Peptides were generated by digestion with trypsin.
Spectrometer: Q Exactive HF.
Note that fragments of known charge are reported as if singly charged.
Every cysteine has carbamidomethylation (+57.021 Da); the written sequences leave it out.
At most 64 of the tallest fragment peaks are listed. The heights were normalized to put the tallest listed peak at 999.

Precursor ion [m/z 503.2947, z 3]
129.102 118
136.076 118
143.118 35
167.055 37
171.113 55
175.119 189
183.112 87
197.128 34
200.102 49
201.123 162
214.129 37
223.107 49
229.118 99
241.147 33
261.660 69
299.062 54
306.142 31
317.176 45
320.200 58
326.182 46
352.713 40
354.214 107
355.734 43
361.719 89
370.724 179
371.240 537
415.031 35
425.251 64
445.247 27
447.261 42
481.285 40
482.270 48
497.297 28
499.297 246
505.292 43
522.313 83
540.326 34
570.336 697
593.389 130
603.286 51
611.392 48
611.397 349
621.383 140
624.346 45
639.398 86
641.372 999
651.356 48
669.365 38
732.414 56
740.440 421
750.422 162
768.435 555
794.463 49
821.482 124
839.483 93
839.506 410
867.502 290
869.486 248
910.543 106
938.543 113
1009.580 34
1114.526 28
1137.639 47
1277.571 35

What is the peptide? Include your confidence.
GRKPTVEVAAQPVR [99%]

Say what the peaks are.
y6 = 641.372, y5 = 570.336, b7 = 768.435, y3 = 371.240, y7 = 740.440, a8 = 839.506, a6 = 611.397, b8 = 867.502, y8 = 869.486, y4 = 499.297, y1 = 175.119, y7 2+ = 370.724, int. TV = 201.123, b7-H2O = 750.422, b6-H2O = 621.383, b9 = 938.543, y3-NH3 = 354.214, a9 = 910.543, int. VE = 229.118, int. TV-H2O = 183.112, b6 = 639.398, b5-H2O = 522.313, b5-H2O 2+ = 261.660, b8-H2O 2+ = 425.251, b6 2+ = 320.200, int. VA = 171.113, int. AQ = 200.102, y4-NH3 = 482.270, b11 = 1137.639, y6-NH3 = 624.346, b10 2+ = 505.292, y4-H2O = 481.285, b2 = 214.129, int. VA-CO = 143.118, b10 = 1009.580, int. PV = 197.128, b5 = 540.326

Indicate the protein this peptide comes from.
Putative DNA-binding protein At1g48610 (At1g48610, Q94AD1), residues 146 to 159 (other genes whose proteins hold it: 3).

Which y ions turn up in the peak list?
y1, y3, y4, y5, y6, y7 and y8.

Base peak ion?
Ion: y6. m/z: 641.372. Corresponds to the last 6 residues (AAQPVR), charge 1+.

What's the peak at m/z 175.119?
Ion: y1. m/z: 175.119. Corresponds to the last residue (R), charge 1+.